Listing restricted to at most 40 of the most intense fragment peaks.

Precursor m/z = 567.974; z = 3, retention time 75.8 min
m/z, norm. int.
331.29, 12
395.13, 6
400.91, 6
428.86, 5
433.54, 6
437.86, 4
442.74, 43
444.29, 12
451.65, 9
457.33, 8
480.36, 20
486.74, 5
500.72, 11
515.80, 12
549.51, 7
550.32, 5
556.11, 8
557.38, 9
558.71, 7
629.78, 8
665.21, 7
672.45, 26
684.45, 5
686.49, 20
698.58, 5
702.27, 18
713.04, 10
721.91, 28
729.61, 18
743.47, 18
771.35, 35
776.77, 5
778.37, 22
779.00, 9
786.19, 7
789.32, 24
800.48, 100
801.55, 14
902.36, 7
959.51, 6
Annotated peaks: 331.29 y3 | 400.91 y8^2+ | 442.74 b8-H2O^2+ | 444.29 y4 | 451.65 b8^2+ | 457.33 y9^2+ | 480.36 b9^2+ | 500.72 y10^2+ | 515.80 b10^2+ | 557.38 y5 | 629.78 b12^2+ | 672.45 y6 | 686.49 y13^2+ or b13^2+ | 702.27 b6 | 713.04 b14-H2O^2+ | 721.91 b14^2+ | 743.47 y7 | 771.35 b7-H2O | 778.37 b15^2+ | 786.19 y15^2+ | 789.32 b7 | 800.48 y8 | 801.55 y8 isotope | 902.36 b8 | 959.51 b9
Call: MAQELESLGADIIAIK - 0.99
Elemental formula: C74H128N18O25S | Calculated monoisotopic mass: 1700.9019 Da | Backbone bonds with an ion: 11 of 15 | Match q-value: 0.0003 | Taxon: Clostridioides difficile | Order not shown by the fragments: A2-E6

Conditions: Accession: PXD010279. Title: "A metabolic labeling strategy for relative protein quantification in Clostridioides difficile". The origin of the sample is Clostridioides difficile 630. The protease used was trypsin. Acquired on LTQ Orbitrap Velos with CID. Fragments were measured at unit resolution, so match them within 0.5 m/z.